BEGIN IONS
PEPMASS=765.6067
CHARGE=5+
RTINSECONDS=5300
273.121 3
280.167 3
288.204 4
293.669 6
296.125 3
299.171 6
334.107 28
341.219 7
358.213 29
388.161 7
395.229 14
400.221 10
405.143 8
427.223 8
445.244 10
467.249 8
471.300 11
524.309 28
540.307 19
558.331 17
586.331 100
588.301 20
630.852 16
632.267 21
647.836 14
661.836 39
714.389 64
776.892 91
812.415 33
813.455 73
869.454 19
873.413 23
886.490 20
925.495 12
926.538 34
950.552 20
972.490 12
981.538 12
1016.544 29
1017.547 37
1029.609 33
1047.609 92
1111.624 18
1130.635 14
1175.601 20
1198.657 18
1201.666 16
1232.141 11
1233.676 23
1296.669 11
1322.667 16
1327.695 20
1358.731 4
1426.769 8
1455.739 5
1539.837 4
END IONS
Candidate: AGQGPKHPTGPFFPVLSKDESTALQWPSELLIFTK
Reliability: low, 60%
Runners-up: another sequence or form (low, 40%)
Neutral mass: 3822.997 Da
Annotation: y3 395.229; y9^2 524.309; PSELL internal 540.307; b12^2 588.301; b13^2 661.836; y32^5 714.389; y8 950.552; y9-H2O 1029.609; y9 1047.609; b12 1175.601; b24^2 1232.141; y10 1233.676; b13 1322.667

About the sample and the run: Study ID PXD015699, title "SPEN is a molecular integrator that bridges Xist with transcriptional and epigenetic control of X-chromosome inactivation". The sample was sourced from Mus musculus. Sample details: material: nuclear extract; extract: GFP-trap immunoprecipitate. Enzymatic digestion was performed using trypsin. Mass spectrometer Q Exactive HF-X, fragmentation HCD.